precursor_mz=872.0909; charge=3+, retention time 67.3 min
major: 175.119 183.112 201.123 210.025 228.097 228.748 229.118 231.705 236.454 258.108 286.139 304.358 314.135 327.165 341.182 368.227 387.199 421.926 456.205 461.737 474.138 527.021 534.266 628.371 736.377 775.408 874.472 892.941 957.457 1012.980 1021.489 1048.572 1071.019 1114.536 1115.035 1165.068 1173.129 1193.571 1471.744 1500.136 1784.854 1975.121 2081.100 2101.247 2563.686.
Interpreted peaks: 175.119 y_1 +R; 387.199 y_3 +PD; 534.266 y_4 +F; 775.408 y_6 +LQ; 874.472 y_7 +V; 1471.744 y_12; 736.377 y_12++; 1784.854 y_15 +PSE; 892.941 y_15++; 957.457 y_16++ +E; 1021.489 y_17++ +Q; 1071.019 y_18++ +V; 1165.068 y_20++ +TS; 1193.571 y_21++ +G; 229.118 b_2 +DL; 286.139 b_3 +G; 1114.536 b_20++; 1012.980 y_17-NH3++; 456.205 b_5-H2O; 201.123 a_2; 258.108 QE internal; 314.135 EPS internal; 1115.035 b_20++ M+1
Plausible peptides: {"DLGTSVQEPSEPQKDEVLQFPDR": "99%"}
PTMs: none
Theoretical neutral mass: 2613.2558 Da
Share of listed intensity explained: 73%
Backbone bonds with an ion: 12 of 22
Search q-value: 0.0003
Residues the ladder does not order: D1-L2, T4-S5, P9-E11, P12-E16, L18-Q19, P21-D22

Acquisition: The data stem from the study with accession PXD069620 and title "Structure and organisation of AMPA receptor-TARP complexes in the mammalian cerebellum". The sample material stems from Sus scrofa domesticus. Recorded for this sample: material: cerebellar synaptosome AMPA receptor complexes; treatment: GluA4 nanobody (Nb74) pull-down. Digested with trypsin. MS2 spectra: HCD, acquired on Q Exactive Plus.